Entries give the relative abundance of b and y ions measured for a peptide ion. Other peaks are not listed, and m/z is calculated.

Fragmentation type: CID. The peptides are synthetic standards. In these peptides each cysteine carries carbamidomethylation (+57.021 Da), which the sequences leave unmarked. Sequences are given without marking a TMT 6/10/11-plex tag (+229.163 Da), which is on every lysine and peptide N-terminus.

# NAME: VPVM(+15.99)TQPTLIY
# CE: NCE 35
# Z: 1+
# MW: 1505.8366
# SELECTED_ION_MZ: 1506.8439
#m/z	RelativeIntensity	assignment
509.297	2	y4
525.360	5	b3
606.350	4	y5
672.395	4	b4
773.443	5	b5
901.501	41	b6
998.554	2	b7
1099.602	8	b8
1178.613	24	y10
1212.686	39	b9
1325.770	100	b10

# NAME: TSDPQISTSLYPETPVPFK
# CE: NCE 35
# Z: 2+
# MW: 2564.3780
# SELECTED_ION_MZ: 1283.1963
#m/z	RelativeIntensity	assignment
376.276	5	y1
418.250	2	b2
523.344	2	y2
533.277	57	b3
620.397	70	y3
719.465	2	y4
758.388	9	b5
816.518	28	y5
871.472	15	b6
917.566	17	y6
958.504	7	b7
1046.608	2	y7
1059.552	5	b8
1118.091	1	y18 2+
1143.661	100	y8
1146.584	11	b9
1259.668	17	b10
1306.724	17	y9
1419.808	5	y10
1422.731	76	b11
1506.841	7	y11
1607.888	4	y12
1648.827	9	b13
1694.920	11	y13
1749.874	9	b14
1808.004	2	y14
1945.996	13	b16

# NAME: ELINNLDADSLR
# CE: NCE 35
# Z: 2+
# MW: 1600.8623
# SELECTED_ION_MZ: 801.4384
#m/z	RelativeIntensity	assignment
288.203	2	y2
359.213	23	b1
375.235	62	y3
472.297	25	b2
490.262	3	y4
561.299	100	y5
585.381	25	b3
676.326	7	y6
699.424	12	b4
789.410	5	y7
813.467	15	b5
903.453	8	y8
926.551	11	b6
1017.496	26	y9
1041.578	85	b7
1112.615	7	b8
1130.580	20	y10
1227.642	60	b9
1243.664	23	y11
1314.674	4	b10
1427.758	6	b11

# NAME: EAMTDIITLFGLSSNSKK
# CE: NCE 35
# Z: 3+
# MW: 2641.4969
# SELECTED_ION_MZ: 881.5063
#m/z	RelativeIntensity	assignment
359.213	13	b1
367.270	3	y2 2+
376.276	30	y1
410.786	3	y3 2+
430.250	14	b2
467.808	3	y4 2+
511.324	10	y5 2+
554.840	19	y6 2+
561.290	17	b3
611.382	10	y7 2+
639.893	29	y8 2+
662.338	9	b4
713.427	27	y9 2+
733.534	16	y2
769.969	13	y10 2+
777.365	100	b5
820.566	51	y3
890.449	54	b6
933.577	51	y13 2+
934.609	28	y4
991.090	11	y14 2+
1003.533	37	b7
1021.641	32	y5
1041.614	23	y15 2+
1104.581	16	b8
1107.134	12	y16 2+
1108.673	52	y6
1134.121	11	b17 2+
1142.653	32	y17 2+
1217.665	9	b9
1221.757	14	y7
1278.778	40	y8
1364.733	8	b10
1421.755	7	b11
1425.847	20	y9
1534.839	3	b12
1538.931	3	y10
1621.871	3	b13
1639.978	6	y11
1708.903	2	b14
1753.062	2	y12

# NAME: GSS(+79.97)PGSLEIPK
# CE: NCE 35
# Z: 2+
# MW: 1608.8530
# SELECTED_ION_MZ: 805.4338
#m/z	RelativeIntensity	assignment
287.192	1	b1
374.224	3	b2
376.276	11	y1
473.328	75	y2
541.222	10	b3
586.413	16	y3
695.296	5	b5
715.455	8	y4
782.328	3	b6
828.539	8	y5
895.412	1	b7
915.571	6	y6
1024.455	13	b8
1069.646	100	y8
1137.539	35	b9
1234.592	2	b10

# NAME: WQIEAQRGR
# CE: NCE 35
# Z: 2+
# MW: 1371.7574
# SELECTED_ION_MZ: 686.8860
#m/z	RelativeIntensity	assignment
232.140	4	y2
388.242	5	y3
415.236	1	y7 2+
416.250	11	b1
479.265	1	y8 2+
516.300	4	y4
544.308	13	b2
571.319	11	b7 2+
587.337	32	y5
599.830	10	b8 2+
657.392	100	b3
716.380	6	y6
786.435	45	b4
829.464	6	y7
857.472	5	b5
957.522	5	y8
985.530	6	b6
1141.632	7	b7
1198.653	9	b8

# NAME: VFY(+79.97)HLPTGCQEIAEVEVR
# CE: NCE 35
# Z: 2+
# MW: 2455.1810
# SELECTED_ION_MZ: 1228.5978
#m/z	RelativeIntensity	assignment
403.230	2	y3
476.307	7	b2
502.298	5	y4
631.341	3	y5
702.378	8	y6
719.337	8	b3
756.849	1	b10 2+
800.904	1	y14 2+
815.462	9	y7
821.370	2	b11 2+
856.396	31	b4
869.433	1	y15 2+
877.912	1	b12 2+
913.431	7	b13 2+
944.505	5	y8
969.480	51	b5
977.952	2	b14 2+
990.948	1	y16 2+
1027.486	3	b15 2+
1064.482	5	y17 2+
1066.532	2	b6
1072.563	5	y9
1092.008	6	b16 2+
1141.542	6	b17 2+
1167.580	4	b7
1289.615	12	y11
1384.632	2	b9
1390.663	4	y12
1487.716	100	y13
1512.691	3	b10
1600.800	17	y14
1641.733	6	b11
1737.859	9	y15
1754.818	6	b12
1825.855	3	b13
1954.897	5	b14
1980.889	2	y16

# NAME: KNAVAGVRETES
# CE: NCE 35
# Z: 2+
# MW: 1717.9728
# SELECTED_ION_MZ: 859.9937
#m/z	RelativeIntensity	assignment
500.321	13	b6 2+
549.855	9	b7 2+
566.783	1	y11 2+
587.428	11	b1
621.284	5	y5
627.906	18	b8 2+
692.427	9	b9 2+
701.471	13	b2
720.352	11	y6
742.951	14	b10 2+
772.508	20	b3
777.374	12	y7
807.472	100	b11 2+
848.411	4	y8
871.577	12	b4
942.614	12	b5
947.479	6	y9
999.635	8	b6
1018.516	8	y10
1098.703	9	b7
1132.559	16	y11

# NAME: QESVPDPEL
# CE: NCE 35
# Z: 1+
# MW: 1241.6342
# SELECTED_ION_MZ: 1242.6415
#m/z	RelativeIntensity	assignment
358.197	3	y3
487.271	13	b2
570.277	2	y5
574.303	26	b3
673.372	60	b4
770.425	1	b5
885.420	100	y8
1111.547	11	b8

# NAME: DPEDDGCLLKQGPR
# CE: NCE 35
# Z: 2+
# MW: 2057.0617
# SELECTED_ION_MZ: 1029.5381
#m/z	RelativeIntensity	assignment
345.197	6	b1
457.252	1	y4
571.292	2	b3
629.369	16	y9 2+
686.319	19	b4
744.396	3	y11 2+
801.346	18	b5
814.510	2	y5
857.443	100	y13 2+
927.594	1	y6
942.482	2	b13 2+
1244.567	1	b9
1257.730	24	y9
1372.757	13	y10
1487.784	2	y11
1713.879	11	y13

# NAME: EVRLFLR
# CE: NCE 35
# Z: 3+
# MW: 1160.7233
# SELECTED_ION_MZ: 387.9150
#m/z	RelativeIntensity	assignment
175.119	5	y1
288.203	4	y2
307.695	10	b3 2+
352.732	1	y5 2+
359.213	38	b1
364.237	2	b4 2+
402.266	100	y6 2+
435.271	8	y3
437.771	7	b5 2+
458.281	4	b2
494.313	14	b6 2+
548.355	9	y4

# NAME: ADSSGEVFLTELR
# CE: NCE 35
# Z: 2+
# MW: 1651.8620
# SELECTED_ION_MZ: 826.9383
#m/z	RelativeIntensity	assignment
288.203	34	y2
301.207	10	b1
416.234	74	b2
417.246	11	y3
439.261	1	y7 2+
503.266	11	b3
503.782	1	y8 2+
518.293	9	y4
590.298	9	b4
619.325	2	y11 2+
631.377	9	y5
647.320	9	b5
776.362	68	b6
778.446	19	y6
875.431	61	b7
877.514	38	y7
1006.557	5	y8
1022.499	47	b8
1063.578	17	y9
1135.583	32	b9
1150.610	18	y10
1236.631	11	b10
1237.642	100	y11
1352.669	24	y12
1365.674	38	b11
1478.758	12	b12

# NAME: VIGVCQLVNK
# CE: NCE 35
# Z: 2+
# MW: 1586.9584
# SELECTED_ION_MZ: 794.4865
#m/z	RelativeIntensity	assignment
329.239	65	b1
376.276	25	y1
442.323	51	b2
490.319	67	y2
499.344	52	b3
545.318	1	y7 2+
589.387	50	y3
598.413	55	b4
630.371	7	y9 2+
702.471	33	y4
758.443	23	b5
830.530	21	y5
886.502	28	b6
990.560	77	y6
999.586	43	b7
1089.629	20	y7
1098.654	49	b8
1146.650	100	y8
1212.697	21	b9
1259.734	94	y9